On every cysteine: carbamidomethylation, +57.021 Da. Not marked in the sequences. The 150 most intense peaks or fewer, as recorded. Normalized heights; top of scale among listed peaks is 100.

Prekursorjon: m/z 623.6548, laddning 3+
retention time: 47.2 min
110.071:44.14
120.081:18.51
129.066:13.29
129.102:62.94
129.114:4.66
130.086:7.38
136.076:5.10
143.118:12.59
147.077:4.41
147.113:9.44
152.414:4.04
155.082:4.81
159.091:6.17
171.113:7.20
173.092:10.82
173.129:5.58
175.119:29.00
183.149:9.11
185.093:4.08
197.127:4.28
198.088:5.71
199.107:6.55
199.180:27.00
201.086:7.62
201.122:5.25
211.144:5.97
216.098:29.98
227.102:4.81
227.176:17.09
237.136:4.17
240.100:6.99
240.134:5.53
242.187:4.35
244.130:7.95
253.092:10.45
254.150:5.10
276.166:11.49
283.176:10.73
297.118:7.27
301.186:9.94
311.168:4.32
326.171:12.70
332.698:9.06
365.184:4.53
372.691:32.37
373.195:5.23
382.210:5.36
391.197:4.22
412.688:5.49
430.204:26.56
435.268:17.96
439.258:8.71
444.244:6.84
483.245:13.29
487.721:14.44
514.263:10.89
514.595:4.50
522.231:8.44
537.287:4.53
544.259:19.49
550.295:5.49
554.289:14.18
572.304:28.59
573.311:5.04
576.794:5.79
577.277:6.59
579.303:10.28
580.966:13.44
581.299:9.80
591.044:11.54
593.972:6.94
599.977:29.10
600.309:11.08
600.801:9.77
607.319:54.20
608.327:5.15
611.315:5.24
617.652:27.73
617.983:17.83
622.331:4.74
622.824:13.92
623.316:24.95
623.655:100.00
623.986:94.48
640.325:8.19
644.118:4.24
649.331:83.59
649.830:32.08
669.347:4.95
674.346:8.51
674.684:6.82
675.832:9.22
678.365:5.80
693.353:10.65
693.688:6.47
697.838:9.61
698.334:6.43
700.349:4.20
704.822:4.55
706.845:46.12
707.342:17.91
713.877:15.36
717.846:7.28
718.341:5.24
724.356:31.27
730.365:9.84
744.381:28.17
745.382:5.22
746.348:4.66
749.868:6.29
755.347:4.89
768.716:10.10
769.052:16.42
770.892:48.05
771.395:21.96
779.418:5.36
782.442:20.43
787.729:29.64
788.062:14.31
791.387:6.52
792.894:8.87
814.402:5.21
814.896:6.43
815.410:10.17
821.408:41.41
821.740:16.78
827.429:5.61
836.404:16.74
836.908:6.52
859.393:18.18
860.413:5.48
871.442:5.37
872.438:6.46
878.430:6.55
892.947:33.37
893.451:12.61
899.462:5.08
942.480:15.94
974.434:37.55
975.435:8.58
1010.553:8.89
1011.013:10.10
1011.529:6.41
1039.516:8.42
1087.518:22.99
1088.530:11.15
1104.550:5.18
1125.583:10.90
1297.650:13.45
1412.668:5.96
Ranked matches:
1. AGSLKDPLLDDHGDFIR: high
Modified residues: none
Share of listed intensity explained: 62%
Bonds covered: 16 of 16
Protein match: Unconventional myosin-VI (Myo6, Q64331)
Protein positions: 303-319
Precursor neutral mass: 1867.943 Da
Order not fixed by the main ion series: none
Explained peaks:
  623.655 precursor^3
  623.986 precursor^3+i
  649.331 y11^2
  607.319 y5
  770.892 y13^2
  706.845 y12^2
  110.071 H immonium
  974.434 y8
  372.691 y6^2
  649.830 y11^2+i
  216.098 b3
  599.977 y16^3
  175.119 y1
  572.304 b6
  744.381 y6
  617.652 precursor-18^3
  199.180 internal LL-28
  430.204 y7^2
  1087.518 y9
  771.395 y13^2+i
  782.442 b8
  544.259 y9^2
  120.081 F immonium
  859.393 y7
  435.268 y3
  707.342 y12^2+i
  617.983 precursor-18^3+i
  227.176 internal LL
  487.721 y8^2
  554.289 b6-18
  1297.650 y11
  580.966 y15^3
  129.066 b2
  326.171 b7-18^2
  1088.530 y9+i
  600.309 y16^3+i
  1125.583 b11
  253.092 internal DH
  581.299 y15^3+i
  600.801 y10^2
  697.838 y12-18^2
  183.149 internal PL-28
  1010.553 b10
  439.258 internal DPLL
  975.435 y8+i
  640.325 y11-18^2
  244.130 internal KD
  717.846 b14^2
  444.244 internal SLKD
  791.387 b15^2
  698.334 y12-18^2+i
  211.144 internal PL
  1412.668 y12
  198.088 b3-18
  827.429 y14^2
  173.129 internal SL-28
  550.295 y4
  201.122 internal SL
  718.341 b14^2+i
  373.195 y6^2+i
  745.382 y6+i
  608.327 y5+i
  899.462 y16^2
  573.311 b6+i
  669.347 b7
  129.114 R immonium
  242.187 internal LK
  311.168 b4-18

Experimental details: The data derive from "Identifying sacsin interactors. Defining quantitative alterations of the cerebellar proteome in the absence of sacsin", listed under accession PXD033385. The study's record names Homo sapiens and Mus musculus. Sample details: strain: C57BL/6; material: cerebellum; genotype: Sacs knockout; extract: whole tissue lysate (8 M urea); method: Orbitrap Exploris 480. Protease: trypsin. Tandem mass spectra were obtained by HCD.